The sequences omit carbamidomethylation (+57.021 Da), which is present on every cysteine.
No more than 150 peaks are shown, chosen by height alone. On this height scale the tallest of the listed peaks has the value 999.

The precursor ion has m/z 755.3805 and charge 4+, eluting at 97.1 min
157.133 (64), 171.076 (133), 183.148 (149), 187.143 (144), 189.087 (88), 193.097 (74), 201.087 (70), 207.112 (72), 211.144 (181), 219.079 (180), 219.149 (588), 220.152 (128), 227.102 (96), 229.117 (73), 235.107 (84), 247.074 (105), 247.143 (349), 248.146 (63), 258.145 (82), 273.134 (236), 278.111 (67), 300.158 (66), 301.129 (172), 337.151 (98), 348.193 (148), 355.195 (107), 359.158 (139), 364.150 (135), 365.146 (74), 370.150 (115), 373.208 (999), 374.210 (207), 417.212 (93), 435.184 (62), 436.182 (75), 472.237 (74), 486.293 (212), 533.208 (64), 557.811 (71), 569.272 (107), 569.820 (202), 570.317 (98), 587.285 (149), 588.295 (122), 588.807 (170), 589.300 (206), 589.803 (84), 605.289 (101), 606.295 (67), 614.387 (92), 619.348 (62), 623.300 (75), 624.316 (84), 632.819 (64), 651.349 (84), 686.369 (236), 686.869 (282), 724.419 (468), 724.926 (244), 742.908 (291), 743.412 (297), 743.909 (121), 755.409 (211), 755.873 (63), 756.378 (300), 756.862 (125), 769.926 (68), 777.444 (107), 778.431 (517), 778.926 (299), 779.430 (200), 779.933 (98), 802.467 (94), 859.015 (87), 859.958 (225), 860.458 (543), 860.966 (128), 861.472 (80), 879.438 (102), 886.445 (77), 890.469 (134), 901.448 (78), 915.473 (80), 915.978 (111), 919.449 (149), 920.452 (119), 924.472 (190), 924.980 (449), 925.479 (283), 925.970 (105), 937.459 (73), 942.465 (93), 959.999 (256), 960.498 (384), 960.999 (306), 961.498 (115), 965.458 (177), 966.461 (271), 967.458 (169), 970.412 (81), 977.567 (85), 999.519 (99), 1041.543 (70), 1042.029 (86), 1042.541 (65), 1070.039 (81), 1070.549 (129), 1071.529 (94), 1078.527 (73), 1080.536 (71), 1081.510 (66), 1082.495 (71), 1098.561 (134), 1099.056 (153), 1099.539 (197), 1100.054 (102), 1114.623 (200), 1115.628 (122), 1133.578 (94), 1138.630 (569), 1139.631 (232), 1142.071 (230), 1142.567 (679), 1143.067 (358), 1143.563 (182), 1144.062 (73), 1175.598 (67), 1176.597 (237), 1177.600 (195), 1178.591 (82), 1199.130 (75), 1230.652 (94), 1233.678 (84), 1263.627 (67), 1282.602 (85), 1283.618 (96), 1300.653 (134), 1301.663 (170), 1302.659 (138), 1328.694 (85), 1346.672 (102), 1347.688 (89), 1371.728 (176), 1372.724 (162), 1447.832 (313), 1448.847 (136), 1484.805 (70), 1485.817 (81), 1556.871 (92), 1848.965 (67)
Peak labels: 219.149 a2; 220.152 a2 isotope; 247.143 b2; 248.146 b2 isotope; 258.145 y2-H2O; 278.111 int GGY; 348.193 b3; 355.195 y3-H2O; 364.150 int YAE; 365.146 int SGGY; 373.208 y3; 374.210 y3 isotope; 417.212 b4-H2O; 435.184 int AEYA; 486.293 y4; 557.811 y9(2+); 605.289 b6-H2O; 606.295 b6-H2O isotope; 614.387 y5; 623.300 b6; 686.369 y12(2+); 686.869 y12(2+) isotope; 742.908 y13(2+); 743.412 y13(2+) isotope; 743.909 y13(2+) 2nd isotope; 769.926 y14-NH3(2+); 777.444 y6; 778.431 y14(2+); 778.926 y14(2+) isotope; 779.430 y14(2+) 2nd isotope; 779.933 y14(2+) 3rd isotope; 859.958 y15(2+); 915.473 y16-H2O(2+); 915.978 y16-NH3(2+); 919.449 b10-H2O; 920.452 b10-H2O isotope; 924.472 y16(2+); 937.459 b10; 959.999 y17(2+); 960.498 y17(2+) isotope; 960.999 y17(2+) 2nd isotope; 961.498 y17(2+) 3rd isotope; 977.567 y8; 1041.543 y18(2+); 1070.039 y19(2+); 1070.549 y19(2+) isotope; 1098.561 y20(2+); 1099.056 y20(2+) isotope; 1114.623 y9; 1115.628 y9 isotope; 1142.071 y21(2+); 1282.602 b13-H2O; 1371.728 y12; 1372.724 y12 isotope; 1484.805 y13; 1485.817 y13 isotope
Candidates: {"VFTSSTISGGYAEYALAADHTVYKLPEK": 0.99}
Elemental formula: C138H208N32O44
Calculated mass: 3017.5022 Da
Precursor error: -3.1 ppm
Matched intensity: 42%
Bond coverage: 19 of 27
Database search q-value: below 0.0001
Neutral mass: 3017.493 Da
Order taken from the database: V1-F2, S4-T6, A17-D19, T21-V22, P26-K28

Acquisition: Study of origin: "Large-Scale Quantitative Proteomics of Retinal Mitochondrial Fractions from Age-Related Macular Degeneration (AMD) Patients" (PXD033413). In terms of species, the sample is from Homo sapiens. Sample conditions: material: retinal pigment epithelium, organelle-enriched fraction; clinical group: early AMD (Minnesota Grading System stage 2). Protease: trypsin. The instrument in this experiment was Orbitrap Fusion Lumos.